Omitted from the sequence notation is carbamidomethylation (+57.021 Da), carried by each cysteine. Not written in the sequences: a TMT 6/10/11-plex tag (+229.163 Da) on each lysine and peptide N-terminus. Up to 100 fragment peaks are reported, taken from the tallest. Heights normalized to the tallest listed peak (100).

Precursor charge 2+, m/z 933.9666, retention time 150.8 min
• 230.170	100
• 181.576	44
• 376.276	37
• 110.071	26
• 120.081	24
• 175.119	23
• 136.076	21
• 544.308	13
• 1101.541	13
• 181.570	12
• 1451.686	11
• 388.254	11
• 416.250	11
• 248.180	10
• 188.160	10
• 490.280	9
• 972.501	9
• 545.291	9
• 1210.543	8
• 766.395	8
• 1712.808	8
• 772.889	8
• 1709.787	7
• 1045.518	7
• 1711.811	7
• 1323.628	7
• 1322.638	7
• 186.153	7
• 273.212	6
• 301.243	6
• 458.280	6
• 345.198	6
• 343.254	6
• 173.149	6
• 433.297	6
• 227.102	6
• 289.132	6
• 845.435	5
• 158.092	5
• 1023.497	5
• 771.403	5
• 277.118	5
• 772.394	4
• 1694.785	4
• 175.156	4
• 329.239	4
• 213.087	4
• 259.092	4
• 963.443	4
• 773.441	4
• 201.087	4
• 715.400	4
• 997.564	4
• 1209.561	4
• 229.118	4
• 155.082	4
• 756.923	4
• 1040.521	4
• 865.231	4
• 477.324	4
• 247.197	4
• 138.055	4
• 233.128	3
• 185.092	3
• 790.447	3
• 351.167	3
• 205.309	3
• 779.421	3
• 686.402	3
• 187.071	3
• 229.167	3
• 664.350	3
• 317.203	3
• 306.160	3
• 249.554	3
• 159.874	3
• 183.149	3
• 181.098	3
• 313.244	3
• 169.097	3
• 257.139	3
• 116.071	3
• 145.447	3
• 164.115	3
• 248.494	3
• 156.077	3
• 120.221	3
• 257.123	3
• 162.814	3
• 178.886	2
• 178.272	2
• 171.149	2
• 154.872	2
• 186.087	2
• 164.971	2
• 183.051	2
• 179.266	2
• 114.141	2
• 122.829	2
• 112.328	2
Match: WQ[Deamidated]IGEQEFEALMR (prob. 80%)
Precursor neutral mass: 1865.919 Da
What each peak is: 120.081: imm F | 158.092: y1-NH3 | 175.119: y1 | 230.170: intact tag | 289.132: y2-NH3 | 306.160: y2 | 388.254: a1 | 416.250: b1 | 490.280: y4 | 545.291: b2 | 715.400: b4 | 766.395: y6 | 972.501: b6 | 1023.497: y8 | 1101.541: b7 | 1209.561: y10 | 1322.638: y11 | 1451.686: y12

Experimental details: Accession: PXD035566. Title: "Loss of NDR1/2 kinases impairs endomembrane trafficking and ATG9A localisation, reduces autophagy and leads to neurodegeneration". Origin (species): Mus musculus. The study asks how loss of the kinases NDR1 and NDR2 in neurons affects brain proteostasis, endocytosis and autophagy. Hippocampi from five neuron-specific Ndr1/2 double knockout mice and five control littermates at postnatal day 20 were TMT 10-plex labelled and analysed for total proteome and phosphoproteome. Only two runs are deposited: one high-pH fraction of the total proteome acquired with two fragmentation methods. Recorded for this sample: strain: C57BL/6J background; material: hippocampus; time: postnatal day 20; extract: total proteome (phospho-enrichment flow-through), high-pH reversed-phase fraction; tmt mix: 5 control and 5 Ndr1/2 double knockout hippocampi; fraction: high-pH fraction 4. Proteolysis: trypsin. Fragmentation: HCD; instrument: Orbitrap Eclipse.